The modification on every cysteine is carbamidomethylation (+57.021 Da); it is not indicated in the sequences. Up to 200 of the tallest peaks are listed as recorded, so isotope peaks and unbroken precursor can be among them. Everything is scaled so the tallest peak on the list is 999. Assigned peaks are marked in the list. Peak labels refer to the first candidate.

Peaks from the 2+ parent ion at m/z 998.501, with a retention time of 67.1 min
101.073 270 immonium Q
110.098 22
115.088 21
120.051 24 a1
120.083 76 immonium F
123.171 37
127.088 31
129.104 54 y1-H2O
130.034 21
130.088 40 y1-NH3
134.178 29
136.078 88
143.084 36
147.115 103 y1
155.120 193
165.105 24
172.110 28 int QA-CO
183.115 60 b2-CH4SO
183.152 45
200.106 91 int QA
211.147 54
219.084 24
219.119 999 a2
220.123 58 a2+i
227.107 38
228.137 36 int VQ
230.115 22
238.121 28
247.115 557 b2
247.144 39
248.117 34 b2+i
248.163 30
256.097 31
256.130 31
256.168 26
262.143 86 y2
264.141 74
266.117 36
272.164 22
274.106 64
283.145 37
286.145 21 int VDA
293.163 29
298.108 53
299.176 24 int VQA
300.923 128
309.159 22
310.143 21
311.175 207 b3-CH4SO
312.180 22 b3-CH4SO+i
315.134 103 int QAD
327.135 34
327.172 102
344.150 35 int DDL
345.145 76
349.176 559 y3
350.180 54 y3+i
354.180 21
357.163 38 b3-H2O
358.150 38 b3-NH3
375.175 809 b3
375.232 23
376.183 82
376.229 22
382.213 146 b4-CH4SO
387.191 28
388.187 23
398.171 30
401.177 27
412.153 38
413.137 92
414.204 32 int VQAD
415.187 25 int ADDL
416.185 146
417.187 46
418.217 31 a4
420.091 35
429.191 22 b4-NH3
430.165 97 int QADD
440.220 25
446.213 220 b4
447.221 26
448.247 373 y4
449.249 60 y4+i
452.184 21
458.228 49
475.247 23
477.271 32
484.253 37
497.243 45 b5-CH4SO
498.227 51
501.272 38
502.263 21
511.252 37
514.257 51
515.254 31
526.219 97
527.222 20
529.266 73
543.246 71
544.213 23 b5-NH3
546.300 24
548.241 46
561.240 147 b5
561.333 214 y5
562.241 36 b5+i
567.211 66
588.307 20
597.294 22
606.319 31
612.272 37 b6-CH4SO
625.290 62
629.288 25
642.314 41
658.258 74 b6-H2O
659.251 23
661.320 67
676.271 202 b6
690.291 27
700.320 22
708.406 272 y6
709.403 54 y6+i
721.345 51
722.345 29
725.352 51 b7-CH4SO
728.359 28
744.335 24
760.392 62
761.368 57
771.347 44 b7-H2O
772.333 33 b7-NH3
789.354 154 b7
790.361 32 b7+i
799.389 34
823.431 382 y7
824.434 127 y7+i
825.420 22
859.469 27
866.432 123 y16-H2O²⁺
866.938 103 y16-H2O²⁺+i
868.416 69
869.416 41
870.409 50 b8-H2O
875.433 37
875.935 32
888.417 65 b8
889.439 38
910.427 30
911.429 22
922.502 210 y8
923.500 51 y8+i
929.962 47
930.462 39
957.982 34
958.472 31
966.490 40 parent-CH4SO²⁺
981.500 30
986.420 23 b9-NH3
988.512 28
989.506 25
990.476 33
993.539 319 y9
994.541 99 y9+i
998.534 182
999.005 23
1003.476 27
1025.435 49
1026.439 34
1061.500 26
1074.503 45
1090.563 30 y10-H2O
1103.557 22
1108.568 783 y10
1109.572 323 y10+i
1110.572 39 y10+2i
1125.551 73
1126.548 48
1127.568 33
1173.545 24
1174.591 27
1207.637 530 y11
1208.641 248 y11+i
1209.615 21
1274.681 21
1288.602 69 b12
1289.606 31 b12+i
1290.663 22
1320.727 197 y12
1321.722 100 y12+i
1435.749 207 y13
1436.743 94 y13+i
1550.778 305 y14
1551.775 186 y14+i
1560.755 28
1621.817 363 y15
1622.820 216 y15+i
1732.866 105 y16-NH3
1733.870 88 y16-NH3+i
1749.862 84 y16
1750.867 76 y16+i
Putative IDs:
1) M[Oxidation]VQADDLVDAVDFLVSDK | near certain
PTMs: oxidation on M1 | Formula: C86H138N20O32S | Calculated mass: 1994.9507 Da | Cleavages seen: 16 of 17 | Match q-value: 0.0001 | Species: Brochothrix thermosphacta | Observed mass: 1994.987 Da | Order taken from the database: M1-V2

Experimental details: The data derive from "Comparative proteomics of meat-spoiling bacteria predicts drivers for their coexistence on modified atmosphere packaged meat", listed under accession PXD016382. Sample conditions: material: bacterial cells; medium: meat simulation medium; time: exponential growth phase. The sample was digested using trypsin. Mass spectrometer Q Exactive HF-X, fragmentation HCD.